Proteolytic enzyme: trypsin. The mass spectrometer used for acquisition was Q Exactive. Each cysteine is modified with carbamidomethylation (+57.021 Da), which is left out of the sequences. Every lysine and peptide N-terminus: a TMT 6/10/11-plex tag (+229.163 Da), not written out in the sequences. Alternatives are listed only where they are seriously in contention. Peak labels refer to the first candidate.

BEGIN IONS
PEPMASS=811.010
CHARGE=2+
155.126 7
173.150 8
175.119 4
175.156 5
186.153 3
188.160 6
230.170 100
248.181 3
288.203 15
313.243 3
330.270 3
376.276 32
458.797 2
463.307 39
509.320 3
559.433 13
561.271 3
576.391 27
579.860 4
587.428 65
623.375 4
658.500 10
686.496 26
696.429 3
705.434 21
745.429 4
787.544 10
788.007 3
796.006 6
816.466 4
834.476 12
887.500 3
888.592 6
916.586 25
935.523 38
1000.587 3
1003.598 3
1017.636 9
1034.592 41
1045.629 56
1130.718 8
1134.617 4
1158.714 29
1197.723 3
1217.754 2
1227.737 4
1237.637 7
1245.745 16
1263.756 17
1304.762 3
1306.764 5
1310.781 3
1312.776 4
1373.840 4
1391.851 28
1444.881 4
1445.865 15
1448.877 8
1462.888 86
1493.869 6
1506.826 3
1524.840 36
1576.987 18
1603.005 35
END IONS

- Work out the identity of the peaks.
  230.170: tag ion | 376.276: y1 | 458.797: b4²⁺ | 463.307: y2 | 559.433: a1 | 576.391: y3 | 579.860: b6²⁺ | 587.428: b1 | 623.375: b7²⁺ | 658.500: a2 | 686.496: b2 | 705.434: y4 | 787.544: b3 | 816.466: y5-H2O | 834.476: y5 | 888.592: a4 | 916.586: b4 | 935.523: y6 | 1017.636: a5 | 1034.592: y7 | 1045.629: b5 | 1130.718: a6 | 1158.714: b6 | 1217.754: a7 | 1227.737: b7-H2O | 1245.745: b7

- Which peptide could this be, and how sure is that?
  {"KVTEEISK": 0.99}

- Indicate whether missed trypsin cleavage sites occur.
  No cut occurred after K1, so the count is 1.